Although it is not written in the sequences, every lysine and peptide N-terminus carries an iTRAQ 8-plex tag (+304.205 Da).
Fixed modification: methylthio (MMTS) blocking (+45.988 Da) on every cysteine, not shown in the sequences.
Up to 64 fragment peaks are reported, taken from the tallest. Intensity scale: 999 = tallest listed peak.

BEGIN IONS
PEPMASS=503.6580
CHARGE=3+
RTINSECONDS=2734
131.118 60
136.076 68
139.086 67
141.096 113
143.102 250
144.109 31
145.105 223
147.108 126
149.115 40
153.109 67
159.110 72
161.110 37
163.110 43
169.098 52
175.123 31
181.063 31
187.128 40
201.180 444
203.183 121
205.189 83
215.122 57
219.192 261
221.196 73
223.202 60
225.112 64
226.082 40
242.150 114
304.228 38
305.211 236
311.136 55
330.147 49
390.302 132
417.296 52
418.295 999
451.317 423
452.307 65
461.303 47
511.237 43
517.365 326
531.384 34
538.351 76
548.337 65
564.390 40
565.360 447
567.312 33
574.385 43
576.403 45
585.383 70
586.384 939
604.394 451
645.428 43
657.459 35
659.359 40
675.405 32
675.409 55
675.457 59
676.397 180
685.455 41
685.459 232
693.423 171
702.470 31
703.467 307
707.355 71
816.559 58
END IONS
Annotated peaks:
y1 +K	451.317
y2 +N	565.360
y3 +Q	693.423
b1 +L	418.295
b2 +V	517.365
b3 +S	604.394
b4 +V	703.467
b5 +L	816.559
y2-17	548.337
y3-18	675.409
y3-17	676.397
b3-18	586.384
b4-18	685.455
a1	390.302
a3	576.403
LQ internal	242.150
whole tag	305.211
Likeliest peptide: LVSVLQNK (0.99)
Molecular formula: C54[13C]14H121N17[15N]2O18
Calculated mass: 1507.9547 Da
Precursor error: -1.7 ppm
Matched intensity: 57%
Cleavages seen: 7 of 7
Precursor neutral mass: 1507.952 Da

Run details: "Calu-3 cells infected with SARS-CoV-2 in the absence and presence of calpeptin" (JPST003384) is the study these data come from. The biological source of the sample is Homo sapiens. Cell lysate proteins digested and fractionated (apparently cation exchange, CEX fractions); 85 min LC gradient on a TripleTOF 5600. Sample details: strain: Calu-3; material: cells. enzyme=trypsin. Acquired on TripleTOF 5600.